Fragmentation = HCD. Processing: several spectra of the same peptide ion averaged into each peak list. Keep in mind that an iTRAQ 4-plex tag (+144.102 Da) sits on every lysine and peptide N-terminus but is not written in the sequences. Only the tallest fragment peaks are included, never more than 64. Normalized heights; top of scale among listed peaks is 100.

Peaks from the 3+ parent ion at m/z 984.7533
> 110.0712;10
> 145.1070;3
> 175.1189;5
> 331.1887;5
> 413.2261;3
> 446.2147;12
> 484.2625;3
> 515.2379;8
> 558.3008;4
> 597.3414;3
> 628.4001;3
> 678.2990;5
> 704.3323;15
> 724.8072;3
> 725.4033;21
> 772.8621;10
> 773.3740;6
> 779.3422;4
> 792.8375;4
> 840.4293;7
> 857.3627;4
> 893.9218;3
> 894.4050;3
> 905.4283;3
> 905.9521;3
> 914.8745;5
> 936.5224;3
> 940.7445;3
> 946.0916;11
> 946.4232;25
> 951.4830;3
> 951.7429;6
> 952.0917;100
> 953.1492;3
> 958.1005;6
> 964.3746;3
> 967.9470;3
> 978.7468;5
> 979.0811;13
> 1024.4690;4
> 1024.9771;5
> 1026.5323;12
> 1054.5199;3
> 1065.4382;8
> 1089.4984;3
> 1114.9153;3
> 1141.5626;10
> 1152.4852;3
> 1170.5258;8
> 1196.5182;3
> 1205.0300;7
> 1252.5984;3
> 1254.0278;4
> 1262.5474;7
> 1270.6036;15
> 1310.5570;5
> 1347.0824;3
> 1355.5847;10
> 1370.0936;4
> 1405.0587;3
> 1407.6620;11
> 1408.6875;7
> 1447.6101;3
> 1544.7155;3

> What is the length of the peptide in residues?
The peptide is 23 residues long.

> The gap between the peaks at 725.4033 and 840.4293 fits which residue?
The residue matching the gap of 115.0260 is aspartate (D), residue mass 115.0269.

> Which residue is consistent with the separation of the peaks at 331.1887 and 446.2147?
The distance between the peaks is 115.0260, which fits the residue mass of aspartate (D), 115.0269.

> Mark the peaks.
175.12 is y1+ +R, 413.23 is y3+ +HT, 484.26 is y4+ +A, 597.34 is y5+ +L, 725.40 is y7+ +GA, 840.43 is y8+ +D, 1026.53 is y10+ +SV, 1141.56 is y11+ +D, 1270.60 is y12+ +E, 1407.66 is y13+ +H, 704.33 is y13++, 1544.72 is y14+ +H, 772.86 is y14++, 893.92 is y16++ +NQ, 1024.47 is y18++ +NF, 1170.53 is y20++ +YE, 1254.03 is y21++ +S[+79.9663], 331.19 is b1+ +W, 446.21 is b2+ +D, 1252.60 is y12-H2O+, 1205.03 is y21-H3PO4++, 1262.55 is y22-H3PO4++, 515.24 is b3-H3PO4+, 678.30 is b4-H3PO4+, 1310.56 is b9-H3PO4+, 1447.61 is b10-H3PO4+, 792.84 is b11-H3PO4++, 857.36 is b12-H3PO4++, 914.87 is b13-H3PO4++, 1065.44 is b16-H3PO4++, 952.09 is p-H3PO4+++, 978.75 is p-H2O+++, 979.08 is p-NH3+++, 110.07 is imm H, 145.11 is whole tag, 773.37 is y14++ M+1, 1024.98 is y18++ M+1, 1408.69 is y13+ M+1

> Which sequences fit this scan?
WDS[+79.9663]YENFNQHHEDSVDGALAHTR
Confidence: very high, 99%
Also possible: none close